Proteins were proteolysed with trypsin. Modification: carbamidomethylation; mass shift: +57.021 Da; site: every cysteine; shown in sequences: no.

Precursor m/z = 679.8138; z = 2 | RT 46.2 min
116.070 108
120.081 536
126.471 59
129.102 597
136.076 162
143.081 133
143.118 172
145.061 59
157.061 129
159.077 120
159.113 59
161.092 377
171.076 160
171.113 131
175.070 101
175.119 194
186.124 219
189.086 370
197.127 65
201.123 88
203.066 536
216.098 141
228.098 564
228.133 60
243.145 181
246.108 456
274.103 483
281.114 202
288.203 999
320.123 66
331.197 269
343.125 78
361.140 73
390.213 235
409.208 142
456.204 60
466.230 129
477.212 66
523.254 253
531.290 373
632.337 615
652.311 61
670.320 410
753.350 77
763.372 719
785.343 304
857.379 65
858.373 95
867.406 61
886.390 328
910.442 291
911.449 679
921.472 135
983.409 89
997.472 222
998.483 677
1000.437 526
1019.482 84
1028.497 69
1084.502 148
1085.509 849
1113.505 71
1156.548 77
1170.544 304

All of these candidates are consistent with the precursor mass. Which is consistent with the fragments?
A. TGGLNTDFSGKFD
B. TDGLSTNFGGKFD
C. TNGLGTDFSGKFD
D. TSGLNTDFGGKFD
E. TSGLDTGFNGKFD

Option D: TSGLNTDFGGKFD. Matched b and y ions stand at 5 for A, 7 for B, 4 for C, 12 for D and 8 for E.

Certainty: secure
Peak annotations: 120.081 immonium F, 161.092 a2, 171.076 b2-H2O, 189.086 b2, 228.098 b3-H2O, 243.145 internal-GGK, 246.108 b3, 281.114 y2, 320.123 internal-DFG, 390.213 internal-FGGK, 409.208 y3, 456.204 b5-NH3, 466.230 y4, 523.254 y5, 652.311 y6-H2O, 670.320 y6, 785.343 y7, 886.390 y8, 983.409 y9-NH3, 1000.437 y9, 1113.505 y10, 1170.544 y11